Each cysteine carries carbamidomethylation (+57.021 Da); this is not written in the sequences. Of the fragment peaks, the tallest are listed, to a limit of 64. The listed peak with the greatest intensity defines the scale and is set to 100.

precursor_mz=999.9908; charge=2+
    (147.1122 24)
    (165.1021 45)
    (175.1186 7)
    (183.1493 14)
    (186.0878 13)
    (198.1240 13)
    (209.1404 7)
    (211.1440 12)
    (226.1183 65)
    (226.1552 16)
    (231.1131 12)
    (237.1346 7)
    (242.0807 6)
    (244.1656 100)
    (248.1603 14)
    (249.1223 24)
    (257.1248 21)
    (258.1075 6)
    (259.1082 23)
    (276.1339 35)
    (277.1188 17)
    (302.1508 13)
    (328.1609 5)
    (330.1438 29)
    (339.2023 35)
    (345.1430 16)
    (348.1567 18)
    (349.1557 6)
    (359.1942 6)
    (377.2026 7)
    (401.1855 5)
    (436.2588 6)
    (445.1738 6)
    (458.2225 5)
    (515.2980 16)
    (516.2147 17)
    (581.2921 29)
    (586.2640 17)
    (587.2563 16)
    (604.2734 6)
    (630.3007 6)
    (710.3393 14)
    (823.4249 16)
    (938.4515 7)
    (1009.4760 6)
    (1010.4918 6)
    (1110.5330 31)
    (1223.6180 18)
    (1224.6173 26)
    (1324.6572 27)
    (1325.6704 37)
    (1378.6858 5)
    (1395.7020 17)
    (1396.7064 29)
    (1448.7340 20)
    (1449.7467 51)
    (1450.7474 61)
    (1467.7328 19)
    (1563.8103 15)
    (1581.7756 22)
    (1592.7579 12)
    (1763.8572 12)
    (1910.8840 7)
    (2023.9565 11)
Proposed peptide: EFAANAATLTADLEGFETK - confident
Calculated mass: 1997.9582 Da | Cleavages seen: 14 of 18 | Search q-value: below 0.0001 | Neutral mass: 1997.967 Da
Peak labels:
    (147.1122 24) y1
    (165.1021 45) ?
    (175.1186 7) ?
    (183.1493 14) ?
    (186.0878 13) ?
    (198.1240 13) ?
    (209.1404 7) ?
    (211.1440 12) ?
    (226.1183 65) ?
    (226.1552 16) ?
    (231.1131 12) ?
    (237.1346 7) ?
    (242.0807 6) ?
    (244.1656 100) ?
    (248.1603 14) y2
    (249.1223 24) a2
    (257.1248 21) AAN internal
    (258.1075 6) ?
    (259.1082 23) b2-H2O
    (276.1339 35) ?
    (277.1188 17) b2
    (302.1508 13) ?
    (328.1609 5) AANA internal
    (330.1438 29) b3-H2O
    (339.2023 35) ?
    (345.1430 16) ?
    (348.1567 18) b3
    (349.1557 6) ?
    (359.1942 6) y3-H2O
    (377.2026 7) y3
    (401.1855 5) b4-H2O
    (436.2588 6) ?
    (445.1738 6) ?
    (458.2225 5) ?
    (515.2980 16) ?
    (516.2147 17) b5-NH3
    (581.2921 29) y5
    (586.2640 17) b6-H2O
    (587.2563 16) b6-NH3
    (604.2734 6) b6
    (630.3007 6) ?
    (710.3393 14) y6
    (823.4249 16) y7
    (938.4515 7) y8
    (1009.4760 6) y9
    (1010.4918 6) ?
    (1110.5330 31) y10
    (1223.6180 18) y11
    (1224.6173 26) y11 M+1
    (1324.6572 27) y12
    (1325.6704 37) y12 M+1
    (1378.6858 5) y13-NH3
    (1395.7020 17) y13
    (1396.7064 29) ?
    (1448.7340 20) y14-H2O
    (1449.7467 51) ?
    (1450.7474 61) ?
    (1467.7328 19) ?
    (1563.8103 15) ?
    (1581.7756 22) ?
    (1592.7579 12) ?
    (1763.8572 12) ?
    (1910.8840 7) ?
    (2023.9565 11) ?

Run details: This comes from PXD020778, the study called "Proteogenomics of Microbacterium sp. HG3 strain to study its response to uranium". The sample analysed here came from Microbacterium sp. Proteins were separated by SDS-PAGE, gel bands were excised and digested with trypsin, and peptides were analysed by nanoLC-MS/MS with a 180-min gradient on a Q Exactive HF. Digestion: trypsin. Note that the instrument was Q Exactive HF.